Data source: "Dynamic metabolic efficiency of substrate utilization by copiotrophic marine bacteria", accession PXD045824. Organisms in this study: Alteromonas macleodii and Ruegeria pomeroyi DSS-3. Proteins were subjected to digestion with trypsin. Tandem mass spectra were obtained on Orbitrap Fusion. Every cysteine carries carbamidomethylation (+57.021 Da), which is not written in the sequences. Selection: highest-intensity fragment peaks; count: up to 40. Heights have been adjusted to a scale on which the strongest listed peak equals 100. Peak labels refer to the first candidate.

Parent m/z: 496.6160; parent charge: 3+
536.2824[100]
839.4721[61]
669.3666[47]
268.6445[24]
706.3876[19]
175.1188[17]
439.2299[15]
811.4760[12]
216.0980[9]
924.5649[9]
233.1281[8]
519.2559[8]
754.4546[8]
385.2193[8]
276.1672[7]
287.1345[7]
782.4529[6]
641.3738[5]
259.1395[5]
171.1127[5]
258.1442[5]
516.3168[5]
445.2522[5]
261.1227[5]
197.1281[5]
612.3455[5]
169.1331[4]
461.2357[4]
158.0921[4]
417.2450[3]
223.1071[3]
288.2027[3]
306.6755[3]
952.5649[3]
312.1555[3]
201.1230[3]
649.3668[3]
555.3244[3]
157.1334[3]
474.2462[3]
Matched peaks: 175.12 -> y1, 276.17 -> y2, 439.23 -> y3, 536.28 -> y4, 268.64 -> y4^2, 649.37 -> y5, 706.39 -> y6, 385.22 -> b3, 555.32 -> b5, 612.35 -> b6, 306.68 -> b6^2, 669.37 -> b7, 782.45 -> b8, 839.47 -> b9, 952.56 -> b10, 158.09 -> y1-NH3, 259.14 -> y2-NH3, 519.26 -> y4-NH3, 641.37 -> a7, 754.45 -> a8, 811.48 -> a9, 924.56 -> a10, 171.11 -> int LG, 233.13 -> int PY-CO, 261.12 -> int PY
Rank 1: RLDLGGGLGIPYTR (prob. 99%)
Modifications: none | Molecular formula: C66H110N20O19 | Bond coverage: 10 of 13 | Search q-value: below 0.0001 | Protein's organism: Ruegeria pomeroyi | Stretches of unproven order: R1-D3, L4-G5